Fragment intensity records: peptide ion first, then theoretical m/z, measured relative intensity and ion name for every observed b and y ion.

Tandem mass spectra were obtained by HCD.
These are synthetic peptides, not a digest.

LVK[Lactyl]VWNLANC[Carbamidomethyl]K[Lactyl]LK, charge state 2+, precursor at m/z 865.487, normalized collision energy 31
147.113 5 y1
213.160 12 b2
260.197 3 y2
413.276 100 b3
460.313 22 y3
512.344 28 b4
698.424 17 b5
735.892 9 b11++
808.945 3 y12++
812.466 12 b6
918.508 2 y7

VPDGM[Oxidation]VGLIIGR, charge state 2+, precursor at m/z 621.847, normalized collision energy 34
175.119 22 y1
197.128 10 b2
232.140 22 y2
312.155 7 b3
345.224 20 y3
369.177 4 b4
458.309 20 y4
466.273 1 y9++
516.212 17 b5
571.393 12 y5
572.313 100 y11++
615.281 2 b6
628.414 78 y6
727.482 43 y7
785.386 2 b8
874.518 6 y8
898.470 2 b9
931.539 27 y9
1046.566 42 y10
1143.619 10 y11

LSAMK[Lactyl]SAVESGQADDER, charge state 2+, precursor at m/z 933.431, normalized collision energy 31
175.119 100 y1
201.123 1 b2
272.160 29 b3
304.162 48 y2
419.188 4 y3
534.215 12 y4
603.317 4 b5
631.308 16 b12++
690.349 6 b6
733.311 8 y6
761.386 10 b7
790.333 10 y7
833.373 5 y15++
877.365 31 y8
1006.407 32 y9
1105.476 39 y10
1133.551 13 b11
1176.513 22 y11
1261.609 66 b12
1263.545 52 y12
1332.646 4 b13
1463.661 13 y13
1594.701 3 y14

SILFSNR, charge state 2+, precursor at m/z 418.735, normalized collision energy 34
175.119 21 y1
201.123 31 b2
289.162 4 y2
314.207 2 b3
376.194 29 y3
461.276 1 b4
523.262 62 y4
636.346 100 y5
749.430 1 y6

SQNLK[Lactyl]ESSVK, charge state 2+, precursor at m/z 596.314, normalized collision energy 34
147.113 100 y1
216.098 71 b2
246.181 7 y2
330.141 20 b3
333.213 10 y3
420.245 27 y4
549.288 44 y5
749.404 51 y6
772.384 6 b6
862.488 26 y7
976.531 68 y8

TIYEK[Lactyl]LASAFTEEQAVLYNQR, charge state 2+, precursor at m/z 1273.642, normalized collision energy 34
175.119 100 y1
215.139 37 b2
378.202 13 b3
417.220 41 y3
580.284 45 y4
693.368 69 y5
792.436 38 y6
863.473 34 y7
991.532 38 y8
1120.575 17 y9
1249.617 31 y10
1350.665 61 y11
1497.733 68 y12
1568.770 51 y13
1655.802 46 y14
1726.839 51 y15
1839.924 19 y16

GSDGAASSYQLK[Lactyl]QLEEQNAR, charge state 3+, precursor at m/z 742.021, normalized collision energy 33
145.061 6 b2
175.119 63 y1
246.156 14 y2
360.199 14 y3
459.183 13 b6
488.258 26 y4
617.300 58 y5
746.343 100 y6
859.427 81 y7
987.485 98 y8
1187.601 41 y9
1300.686 15 y10

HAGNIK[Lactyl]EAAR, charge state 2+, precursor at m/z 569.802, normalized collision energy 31
175.119 59 y1
209.103 100 b2
246.156 8 y2
266.125 10 b3
317.193 6 y3
380.168 5 b4
446.236 13 y4
493.252 1 b5
501.272 3 y9++
646.352 4 y5
693.368 4 b6
759.436 13 y6
873.479 10 y7
893.448 6 b8
930.500 85 y8
1001.537 46 y9

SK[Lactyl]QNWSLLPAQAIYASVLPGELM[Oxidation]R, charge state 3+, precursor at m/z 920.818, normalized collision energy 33
175.119 15 y1
288.155 21 b2
359.681 11 y6++
416.214 14 b3
435.238 6 y3
515.272 2 b8++
530.257 8 b4
563.798 2 b9++
621.302 6 y5
698.865 11 b12++
716.336 21 b5
718.355 100 y6
803.368 3 b6
831.439 51 y7
916.452 12 b7
930.508 15 y8
979.543 2 y18++
1017.540 26 y9
1029.536 34 b8
1070.575 3 b19++
1088.577 23 y10
1251.640 25 y11
1364.724 5 y12
1396.722 7 b12
1435.761 4 y13
1509.806 3 b13

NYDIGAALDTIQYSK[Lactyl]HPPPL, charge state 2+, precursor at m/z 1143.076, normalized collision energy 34
229.155 20 y2
278.114 61 b2
326.207 38 y3
393.140 57 b3
423.260 100 y4
560.319 8 y5
563.246 6 b5
634.283 11 b6
705.320 8 b7
847.467 7 y7
933.431 6 b9
1010.531 6 y8
1138.589 11 y9
1352.721 7 y11
1438.685 5 b13
1467.748 7 y12
1651.869 7 y14

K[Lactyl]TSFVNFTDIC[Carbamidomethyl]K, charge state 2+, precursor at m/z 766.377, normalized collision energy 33
147.113 31 y1
302.171 100 b2
389.203 65 b3
536.271 19 b4
635.340 7 b5
749.383 8 b6
896.451 5 b7
997.499 26 b8

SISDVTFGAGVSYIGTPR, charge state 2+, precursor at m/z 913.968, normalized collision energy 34
175.119 77 y1
201.123 47 b2
272.172 34 y2
288.155 12 b3
403.182 35 b4
430.241 27 y4
543.325 8 y5
603.298 7 b6
706.388 8 y6
793.420 39 y7
892.489 11 y8
949.510 65 y9
1020.547 33 y10
1034.515 20 b11
1077.569 100 y11
1121.547 29 b12
1224.637 66 y12
1325.685 80 y13
1424.753 9 y14

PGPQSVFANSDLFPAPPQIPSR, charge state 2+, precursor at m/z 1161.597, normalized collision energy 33
155.081 14 b2
175.119 21 y1
252.134 4 b3
359.204 44 y3
380.193 49 b4
467.225 13 b5
472.288 10 y4
566.293 10 b6
697.399 13 y6
784.399 10 b8
794.452 87 y7
865.489 10 y8
898.442 10 b9
962.542 100 y9
1100.501 9 b11
1109.610 31 y10
1213.585 5 b12
1222.694 33 y11
1337.721 11 y12
1424.753 20 y13
1538.796 23 y14
1609.833 28 y15
1756.902 36 y16
1855.970 7 y17
1943.002 5 y18